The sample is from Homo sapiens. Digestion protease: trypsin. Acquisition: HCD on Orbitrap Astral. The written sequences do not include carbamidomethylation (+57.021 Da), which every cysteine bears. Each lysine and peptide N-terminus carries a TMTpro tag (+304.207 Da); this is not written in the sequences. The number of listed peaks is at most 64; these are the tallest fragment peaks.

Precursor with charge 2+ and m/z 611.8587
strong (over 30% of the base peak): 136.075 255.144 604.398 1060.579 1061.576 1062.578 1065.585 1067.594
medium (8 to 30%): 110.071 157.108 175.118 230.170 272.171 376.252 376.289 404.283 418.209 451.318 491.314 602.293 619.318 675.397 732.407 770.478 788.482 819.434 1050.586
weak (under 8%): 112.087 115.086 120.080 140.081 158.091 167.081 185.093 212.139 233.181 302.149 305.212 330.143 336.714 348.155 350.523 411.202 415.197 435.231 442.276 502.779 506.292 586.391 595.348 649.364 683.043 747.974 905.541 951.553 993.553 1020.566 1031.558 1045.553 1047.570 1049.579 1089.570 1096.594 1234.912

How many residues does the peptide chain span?
8 residues in total.

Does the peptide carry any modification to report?
None to report.

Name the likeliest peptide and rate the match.
1. VSLPSYPR | 0.99

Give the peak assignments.
175.118 is y1, 272.171 is y2, 435.231 is y3, 619.318 is y5, 732.407 is y6, 819.434 is y7, 404.283 is b1, 491.314 is b2, 604.398 is b3, 788.482 is b5, 951.553 is b6, 157.108 is y1-H2O, 158.091 is y1-NH3, 255.144 is y2-NH3, 418.209 is y3-NH3, 602.293 is y5-NH3, 586.391 is b3-H2O, 770.478 is b5-H2O, 376.289 is a1, 330.143 is int PSY-H2O, 348.155 is int PSY, 112.087 is imm R-NH3, 136.075 is imm Y, 305.212 is whole tag

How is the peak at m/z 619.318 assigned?
mz=619.318; ion=y5; description=the last 5 residues (PSYPR), charge 1+

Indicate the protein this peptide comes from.
Neurocan core protein (NCAN, O14594), residues 111 to 118.